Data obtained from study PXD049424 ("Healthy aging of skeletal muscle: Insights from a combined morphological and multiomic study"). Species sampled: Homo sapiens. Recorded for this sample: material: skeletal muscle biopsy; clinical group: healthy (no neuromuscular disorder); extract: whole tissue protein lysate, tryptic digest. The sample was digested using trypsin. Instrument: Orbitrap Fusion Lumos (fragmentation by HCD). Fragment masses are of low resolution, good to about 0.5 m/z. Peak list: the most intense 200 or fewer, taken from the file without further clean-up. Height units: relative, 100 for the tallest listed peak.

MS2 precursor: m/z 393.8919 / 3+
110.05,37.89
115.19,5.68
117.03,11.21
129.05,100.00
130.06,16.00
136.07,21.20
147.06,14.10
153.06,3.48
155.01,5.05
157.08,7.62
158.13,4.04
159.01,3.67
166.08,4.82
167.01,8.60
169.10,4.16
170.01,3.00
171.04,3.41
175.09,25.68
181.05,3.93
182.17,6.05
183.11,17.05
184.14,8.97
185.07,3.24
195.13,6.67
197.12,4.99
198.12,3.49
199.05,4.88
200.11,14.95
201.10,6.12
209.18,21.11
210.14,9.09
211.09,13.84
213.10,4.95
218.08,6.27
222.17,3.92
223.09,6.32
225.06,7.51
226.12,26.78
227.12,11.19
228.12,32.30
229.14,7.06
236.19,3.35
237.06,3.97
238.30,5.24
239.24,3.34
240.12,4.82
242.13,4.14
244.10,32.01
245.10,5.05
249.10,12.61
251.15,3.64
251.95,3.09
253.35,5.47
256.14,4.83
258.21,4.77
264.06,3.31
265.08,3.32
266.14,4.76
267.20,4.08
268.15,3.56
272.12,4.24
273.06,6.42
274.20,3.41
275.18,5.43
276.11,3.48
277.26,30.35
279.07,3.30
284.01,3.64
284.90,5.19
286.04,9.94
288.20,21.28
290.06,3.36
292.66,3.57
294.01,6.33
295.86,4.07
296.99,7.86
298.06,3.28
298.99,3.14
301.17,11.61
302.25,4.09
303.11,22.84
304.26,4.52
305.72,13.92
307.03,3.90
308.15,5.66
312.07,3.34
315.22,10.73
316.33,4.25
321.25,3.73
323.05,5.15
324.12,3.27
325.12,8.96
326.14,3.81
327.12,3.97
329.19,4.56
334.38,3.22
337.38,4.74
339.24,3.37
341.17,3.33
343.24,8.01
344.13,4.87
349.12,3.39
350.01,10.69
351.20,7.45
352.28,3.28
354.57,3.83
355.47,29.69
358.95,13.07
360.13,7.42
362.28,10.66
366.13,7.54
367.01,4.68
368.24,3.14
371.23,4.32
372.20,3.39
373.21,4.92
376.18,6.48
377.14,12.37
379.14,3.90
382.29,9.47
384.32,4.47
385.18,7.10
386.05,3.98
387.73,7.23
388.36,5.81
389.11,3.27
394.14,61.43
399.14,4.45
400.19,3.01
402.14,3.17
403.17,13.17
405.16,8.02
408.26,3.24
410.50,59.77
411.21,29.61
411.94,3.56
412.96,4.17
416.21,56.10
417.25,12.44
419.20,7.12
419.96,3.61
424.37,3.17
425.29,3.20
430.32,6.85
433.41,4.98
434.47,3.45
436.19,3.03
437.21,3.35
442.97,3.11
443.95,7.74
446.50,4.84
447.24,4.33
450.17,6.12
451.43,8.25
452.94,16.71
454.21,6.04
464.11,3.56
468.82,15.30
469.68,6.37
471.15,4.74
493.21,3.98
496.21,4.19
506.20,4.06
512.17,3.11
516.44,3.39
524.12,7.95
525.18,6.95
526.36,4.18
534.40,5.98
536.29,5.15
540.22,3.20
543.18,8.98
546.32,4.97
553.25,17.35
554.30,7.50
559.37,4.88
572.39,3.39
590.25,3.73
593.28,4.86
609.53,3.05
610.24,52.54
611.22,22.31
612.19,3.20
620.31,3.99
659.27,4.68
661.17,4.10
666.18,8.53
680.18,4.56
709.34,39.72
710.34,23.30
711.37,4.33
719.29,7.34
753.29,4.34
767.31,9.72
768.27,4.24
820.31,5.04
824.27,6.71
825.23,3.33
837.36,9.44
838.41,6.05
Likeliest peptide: DKVQVGHLQR
How sure: 99%
Elemental formula: C50H86N18O15
Explained intensity: 26%
From protein: Xin actin-binding repeat-containing protein 1 (XIRP1, Q702N8)
Protein positions: 395-404
Species: Homo sapiens
Peak assignments:
110.05	Imm-H
175.09	y1
244.10	b2
277.26	y4++ or b5-NH3++
286.04	y2-NH3 or b5++
303.11	y2
315.22	a3
325.12	b3-H2O
343.24	b3
355.47	y6++ or y9+++
416.21	y3
417.25	y3 isotope
468.82	y8++
553.25	y4
554.30	y4 isotope
610.24	y5
611.22	y5 isotope
709.34	y6
710.34	y6 isotope
837.36	y7
838.41	y7 isotope